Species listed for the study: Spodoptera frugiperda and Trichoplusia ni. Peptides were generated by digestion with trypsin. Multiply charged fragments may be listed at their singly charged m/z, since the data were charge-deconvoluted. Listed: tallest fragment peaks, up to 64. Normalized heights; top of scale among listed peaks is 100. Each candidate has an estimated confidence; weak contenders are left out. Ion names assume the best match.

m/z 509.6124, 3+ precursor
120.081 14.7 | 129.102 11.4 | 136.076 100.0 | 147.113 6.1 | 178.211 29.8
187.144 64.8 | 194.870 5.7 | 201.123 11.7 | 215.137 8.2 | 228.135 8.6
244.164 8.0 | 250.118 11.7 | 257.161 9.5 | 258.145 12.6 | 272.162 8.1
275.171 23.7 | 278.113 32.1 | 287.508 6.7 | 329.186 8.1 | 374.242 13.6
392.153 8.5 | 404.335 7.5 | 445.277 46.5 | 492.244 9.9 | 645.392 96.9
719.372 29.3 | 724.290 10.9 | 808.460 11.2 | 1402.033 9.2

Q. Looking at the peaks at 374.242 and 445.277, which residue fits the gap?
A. Difference 71.035, in line with alanine (A) (residue mass 71.037).

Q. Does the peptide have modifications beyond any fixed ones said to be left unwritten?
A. No, there is none to report.

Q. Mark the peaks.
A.
129.102,y1-H2O
136.076,Imm-Y
147.113,y1
187.144,a2
201.123,internal SI
215.137,b2
228.135,internal IN
250.118,internal NY-CO
257.161,y2-H2O
258.145,y2-NH3
272.162,internal SIA
275.171,y2
278.113,internal NY
329.186,b3
374.242,y3
392.153,internal NYN
445.277,y4
492.244,b4
645.392,y6
719.372,b6
808.460,y7

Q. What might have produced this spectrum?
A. TINYNLYSIAVQK (99%)

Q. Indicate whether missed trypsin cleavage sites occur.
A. Zero missed sites.

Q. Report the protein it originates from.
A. WD repeat-containing protein 18 (LOC113499888, A0A7E5W6N1, Trichoplusia ni), residues 409 to 421.

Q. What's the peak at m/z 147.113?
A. It is y1 at m/z 147.113: the last residue (K), charge 1+.